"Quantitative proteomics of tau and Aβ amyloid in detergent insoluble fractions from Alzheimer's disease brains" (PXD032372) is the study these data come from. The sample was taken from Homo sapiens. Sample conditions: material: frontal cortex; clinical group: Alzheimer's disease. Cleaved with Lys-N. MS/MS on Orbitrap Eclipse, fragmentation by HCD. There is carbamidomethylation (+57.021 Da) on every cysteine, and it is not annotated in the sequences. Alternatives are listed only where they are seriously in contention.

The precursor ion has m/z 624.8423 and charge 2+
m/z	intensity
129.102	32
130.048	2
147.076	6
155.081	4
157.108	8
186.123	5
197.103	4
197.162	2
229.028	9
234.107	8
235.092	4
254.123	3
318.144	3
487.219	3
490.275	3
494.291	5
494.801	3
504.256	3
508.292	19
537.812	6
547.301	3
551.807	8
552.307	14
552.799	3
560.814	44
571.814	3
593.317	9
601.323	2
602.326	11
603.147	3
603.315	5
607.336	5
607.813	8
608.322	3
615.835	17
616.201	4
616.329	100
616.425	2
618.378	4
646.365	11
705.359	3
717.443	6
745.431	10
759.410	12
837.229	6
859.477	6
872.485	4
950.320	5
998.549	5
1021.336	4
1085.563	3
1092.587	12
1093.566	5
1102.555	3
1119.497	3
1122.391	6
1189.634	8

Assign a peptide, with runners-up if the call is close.
RGYIGVVNRSQ (99%)

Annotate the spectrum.
* 616.329 = parent-NH3++
* 508.292 = b9++
* 615.835 = parent-H2O++
* 1092.587 = y10
* 759.410 = y7
* 646.365 = b6
* 745.431 = b7
* 551.807 = b10++
* 234.107 = y2
* 147.076 = y1
* 859.477 = b8
* 717.443 = a7
* 998.549 = b9-NH3
* 603.315 = y5
* 872.485 = y8
* 197.103 = b2-NH3
* 504.256 = y4
* 487.219 = y4-NH3
* 490.275 = b4
* 547.301 = b5
* 130.048 = y1-NH3